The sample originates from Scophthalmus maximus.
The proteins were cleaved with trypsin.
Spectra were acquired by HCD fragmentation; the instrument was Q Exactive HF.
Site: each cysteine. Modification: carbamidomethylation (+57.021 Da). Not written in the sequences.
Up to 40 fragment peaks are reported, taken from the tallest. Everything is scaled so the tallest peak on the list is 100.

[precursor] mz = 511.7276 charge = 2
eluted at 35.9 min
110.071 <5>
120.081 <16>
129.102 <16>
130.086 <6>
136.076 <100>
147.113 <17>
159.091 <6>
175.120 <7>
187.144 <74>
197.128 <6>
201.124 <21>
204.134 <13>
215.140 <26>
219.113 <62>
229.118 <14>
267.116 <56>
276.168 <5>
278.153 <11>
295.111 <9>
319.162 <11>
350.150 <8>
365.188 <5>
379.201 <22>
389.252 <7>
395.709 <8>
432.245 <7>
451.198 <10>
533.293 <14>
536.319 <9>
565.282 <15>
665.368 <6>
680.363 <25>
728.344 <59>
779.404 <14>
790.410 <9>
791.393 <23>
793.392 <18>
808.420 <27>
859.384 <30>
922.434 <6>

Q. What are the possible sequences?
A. YMYWTMK [99%]

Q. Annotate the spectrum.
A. 129.10 = y1-H2O | 130.09 = y1-NH3 | 136.08 = immonium Y | 147.11 = y1 | 159.09 = immonium W | 267.12 = a2 | 278.15 = y2 | 295.11 = b2 | 350.15 = int. YW | 379.20 = y3 | 451.20 = int. YWT | 565.28 = y4 | 728.34 = y5 | 859.38 = y6
Probable second peptide in the scan: TLQFTLDGK, 2+, precursor 511.78. Ions: 204.13 = y2 | 215.14 = b2 | 319.16 = y3 | 432.25 = y4 | 533.29 = y5 | 680.36 = y6 | 808.42 = y7